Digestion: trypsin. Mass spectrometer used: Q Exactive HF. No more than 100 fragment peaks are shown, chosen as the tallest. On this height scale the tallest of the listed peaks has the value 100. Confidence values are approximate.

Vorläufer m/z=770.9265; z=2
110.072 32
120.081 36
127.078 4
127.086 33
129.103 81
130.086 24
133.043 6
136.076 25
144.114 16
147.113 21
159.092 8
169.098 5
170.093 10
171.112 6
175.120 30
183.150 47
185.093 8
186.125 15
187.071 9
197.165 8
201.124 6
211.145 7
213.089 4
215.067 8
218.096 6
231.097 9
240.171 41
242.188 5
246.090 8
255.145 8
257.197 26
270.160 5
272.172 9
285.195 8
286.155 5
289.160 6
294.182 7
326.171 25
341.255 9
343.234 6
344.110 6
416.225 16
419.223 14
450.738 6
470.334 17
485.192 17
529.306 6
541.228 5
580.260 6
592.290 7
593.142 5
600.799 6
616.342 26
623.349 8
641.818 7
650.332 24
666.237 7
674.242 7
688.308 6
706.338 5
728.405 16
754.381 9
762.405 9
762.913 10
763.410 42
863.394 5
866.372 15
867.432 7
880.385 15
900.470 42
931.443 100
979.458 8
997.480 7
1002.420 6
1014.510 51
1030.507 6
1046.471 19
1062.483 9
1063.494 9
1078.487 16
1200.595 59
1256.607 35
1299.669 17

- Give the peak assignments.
  175.120 [y1], 272.172 [y2], 416.225 [y4], 529.306 [y5], 616.342 [y6], 763.410 [y7], 900.470 [y8], 450.738 [y8++], 1014.510 [y9], 1200.595 [y10], 600.799 [y10++], 1299.669 [y11], 650.332 [y11++], 242.188 [b2], 341.255 [b3], 255.145 [y2-NH3], 997.480 [y9-NH3], 592.290 [y10-NH3++], 641.818 [y11-NH3++], 762.405 [precursor-NH3++], 110.072 [imm(H)], 120.081 [imm(F)], 159.092 [imm(W)], 762.913 [precursor-NH3++ isotope]

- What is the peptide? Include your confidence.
    KLVWNHFSLGSPR - very strong, 99%

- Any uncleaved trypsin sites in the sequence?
  Count: 1. Location: after K1.

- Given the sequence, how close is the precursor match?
  That is an error of +4.8 ppm, since the calculated m/z is 770.9228.

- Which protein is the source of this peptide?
  Fibrinogen C-terminal domain-containing protein (DPMN_129873, A0A9D4H9W5), residues 11 to 23.